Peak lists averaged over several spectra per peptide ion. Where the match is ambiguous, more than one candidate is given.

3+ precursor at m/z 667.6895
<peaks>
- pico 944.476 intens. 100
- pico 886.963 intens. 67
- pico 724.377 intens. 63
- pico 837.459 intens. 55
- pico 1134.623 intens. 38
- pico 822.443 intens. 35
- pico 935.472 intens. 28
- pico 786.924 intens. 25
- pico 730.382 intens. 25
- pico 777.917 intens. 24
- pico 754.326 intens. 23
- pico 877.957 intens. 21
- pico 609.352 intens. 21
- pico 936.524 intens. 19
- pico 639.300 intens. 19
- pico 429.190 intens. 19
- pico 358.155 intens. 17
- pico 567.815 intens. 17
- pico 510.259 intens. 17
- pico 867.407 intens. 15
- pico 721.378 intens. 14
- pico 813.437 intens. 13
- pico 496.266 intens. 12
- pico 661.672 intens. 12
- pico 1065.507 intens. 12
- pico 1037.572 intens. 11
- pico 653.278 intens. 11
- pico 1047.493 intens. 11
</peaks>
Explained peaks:
496.266 y4
609.352 y5
724.377 y6
837.459 y7
936.524 y8
1037.572 y9
1134.623 y10
567.815 y10(2+)
730.382 y13(2+)
786.924 y14(2+)
822.443 y15(2+)
886.963 y16(2+)
944.476 y17(2+)
358.155 b3
429.190 b4
867.407 b8
1065.507 b10
721.378 y13-H2O(2+)
777.917 y14-H2O(2+)
813.437 y15-H2O(2+)
877.957 y16-H2O(2+)
935.472 y17-H2O(2+)
1047.493 b10-H2O
661.672 precursor-H2O(3+)
Best candidate: IDEAISHTPTVIDLYSVK
Posterior probability: 0.99
Formula: C90H145N21O30; Intensity explained: 91%; Stretches of unproven order: S6-T8, Y15-K18

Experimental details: The sample was taken from Zea mays. Precursors were fragmented using CID.